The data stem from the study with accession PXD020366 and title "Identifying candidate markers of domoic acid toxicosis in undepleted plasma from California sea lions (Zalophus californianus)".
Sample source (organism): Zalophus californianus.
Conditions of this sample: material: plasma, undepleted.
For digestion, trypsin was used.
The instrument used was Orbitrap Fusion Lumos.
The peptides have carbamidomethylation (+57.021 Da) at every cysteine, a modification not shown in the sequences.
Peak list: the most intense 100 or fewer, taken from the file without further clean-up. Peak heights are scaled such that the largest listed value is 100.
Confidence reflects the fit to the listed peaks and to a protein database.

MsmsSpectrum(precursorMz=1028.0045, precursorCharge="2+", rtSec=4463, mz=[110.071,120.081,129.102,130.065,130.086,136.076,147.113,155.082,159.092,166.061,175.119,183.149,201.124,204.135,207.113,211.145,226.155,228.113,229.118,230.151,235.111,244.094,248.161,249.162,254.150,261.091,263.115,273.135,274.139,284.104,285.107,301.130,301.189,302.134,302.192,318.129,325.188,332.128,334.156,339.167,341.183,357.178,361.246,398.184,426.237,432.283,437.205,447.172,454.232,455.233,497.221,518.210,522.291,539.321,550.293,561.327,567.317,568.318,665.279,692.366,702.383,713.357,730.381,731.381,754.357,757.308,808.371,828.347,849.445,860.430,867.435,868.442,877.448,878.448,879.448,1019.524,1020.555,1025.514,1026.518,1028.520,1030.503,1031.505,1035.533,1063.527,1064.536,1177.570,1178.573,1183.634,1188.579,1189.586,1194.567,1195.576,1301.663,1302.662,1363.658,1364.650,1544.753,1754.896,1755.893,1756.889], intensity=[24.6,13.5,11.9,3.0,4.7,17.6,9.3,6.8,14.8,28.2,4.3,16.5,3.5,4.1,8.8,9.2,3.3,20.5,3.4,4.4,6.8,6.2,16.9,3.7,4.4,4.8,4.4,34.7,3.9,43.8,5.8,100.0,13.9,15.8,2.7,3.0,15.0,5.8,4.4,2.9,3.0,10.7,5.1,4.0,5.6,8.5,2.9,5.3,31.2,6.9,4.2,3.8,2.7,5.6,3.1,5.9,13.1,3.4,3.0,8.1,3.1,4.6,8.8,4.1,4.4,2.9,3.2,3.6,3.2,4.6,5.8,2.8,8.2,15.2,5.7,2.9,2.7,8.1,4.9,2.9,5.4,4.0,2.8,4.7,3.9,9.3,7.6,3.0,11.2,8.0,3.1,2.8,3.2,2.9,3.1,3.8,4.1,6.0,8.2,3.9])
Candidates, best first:
  YHPLNEIYFWMEAITK (confidence 0.99)
PTMs: none
Elemental formula: C99H139N21O25S
Theoretical neutral mass: 2053.9972 Da
Precursor error: -1.3 ppm
Share of listed intensity explained: 70%
Cleavages seen: 13 of 15
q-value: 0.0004
Taxon: Zalophus californianus
Precursor neutral mass: 2053.994 Da
Order not shown by the fragments: Y1-H2, N5-E6
Explained peaks: 110.071 is imm. H; 120.081 is imm. F; 129.102 is y1-H2O; 130.086 is y1-NH3; 136.076 is imm. Y; 147.113 is y1; 159.092 is imm. W; 183.149 is int PL-CO; 211.145 is int PL; 230.151 is y2-H2O; 244.094 is int NE; 248.161 is y2; 249.162 is y2 iso1; 261.091 is int ME; 273.135 is a2; 274.139 is a2 iso1; 301.130 is b2; 302.134 is b2 iso1; 318.129 is int WM; 325.188 is int PLN; 332.128 is int MEA; 334.156 is int FW; 339.167 is int LNE-H2O; 357.178 is int LNE; 361.246 is y3; 398.184 is b3; 432.283 is y4; 447.172 is int WME; 454.232 is int PLNE; 455.233 is int PLNE iso1; 497.221 is int YFW; 518.210 is int WMEA; 561.327 is y5; 567.317 is int PLNEI; 568.318 is int PLNEI iso1; 692.366 is y6; 730.381 is int PLNEIY; 731.381 is int PLNEIY iso1; 754.357 is b6; 860.430 is y7-H2O; 867.435 is b7; 868.442 is b7 iso1; 878.448 is y7; 879.448 is y7 iso1; 1025.514 is y8; 1026.518 is y8 iso1; 1030.503 is b8; 1031.505 is b8 iso1; 1177.570 is b9; 1178.573 is b9 iso1; 1188.579 is y9; 1189.586 is y9 iso1; 1301.663 is y10; 1302.662 is y10 iso1; 1363.658 is b10; 1364.650 is b10 iso1; 1544.753 is y12; 1754.896 is y14; 1755.893 is y14 iso1; 1756.889 is y14 iso2